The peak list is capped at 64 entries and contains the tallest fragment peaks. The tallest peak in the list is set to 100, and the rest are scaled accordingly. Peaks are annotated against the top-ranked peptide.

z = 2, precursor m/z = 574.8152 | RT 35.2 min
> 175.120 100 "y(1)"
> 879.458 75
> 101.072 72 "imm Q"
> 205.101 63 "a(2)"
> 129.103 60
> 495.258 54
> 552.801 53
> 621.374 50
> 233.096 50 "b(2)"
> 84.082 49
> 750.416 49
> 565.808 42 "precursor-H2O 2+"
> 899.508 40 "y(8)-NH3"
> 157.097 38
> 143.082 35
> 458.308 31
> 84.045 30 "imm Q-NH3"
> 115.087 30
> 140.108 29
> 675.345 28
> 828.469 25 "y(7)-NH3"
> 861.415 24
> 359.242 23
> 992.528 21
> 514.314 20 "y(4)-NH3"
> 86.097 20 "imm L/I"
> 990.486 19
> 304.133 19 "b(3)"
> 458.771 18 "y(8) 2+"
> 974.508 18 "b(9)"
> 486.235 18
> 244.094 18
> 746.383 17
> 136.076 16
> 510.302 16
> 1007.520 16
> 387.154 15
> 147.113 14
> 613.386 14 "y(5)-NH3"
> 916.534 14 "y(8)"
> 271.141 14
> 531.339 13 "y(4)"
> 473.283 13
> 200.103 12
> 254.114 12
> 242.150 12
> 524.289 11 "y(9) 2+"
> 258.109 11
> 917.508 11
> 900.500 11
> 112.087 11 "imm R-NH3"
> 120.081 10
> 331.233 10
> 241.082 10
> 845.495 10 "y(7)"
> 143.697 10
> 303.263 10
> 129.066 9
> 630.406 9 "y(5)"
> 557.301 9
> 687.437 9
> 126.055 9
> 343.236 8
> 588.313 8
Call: TMASQVSIRR, probability 99%
Mods: none; Elemental formula: C46H85N17O15S; Share of listed intensity explained: 38%; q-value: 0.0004; Organism: Homo sapiens; Precursor neutral mass: 1147.616 Da

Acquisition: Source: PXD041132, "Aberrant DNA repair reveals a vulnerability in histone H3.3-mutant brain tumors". Sample origin: Homo sapiens. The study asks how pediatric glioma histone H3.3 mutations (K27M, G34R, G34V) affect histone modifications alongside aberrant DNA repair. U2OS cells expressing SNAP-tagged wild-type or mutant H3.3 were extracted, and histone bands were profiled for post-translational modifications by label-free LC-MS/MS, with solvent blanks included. Recorded for this sample: strain: U2OS; material: cells (histone gel bands from total extract). Digestion of the proteins employed trypsin. Peptides were fragmented with HCD and the spectra were recorded on Q Exactive HF.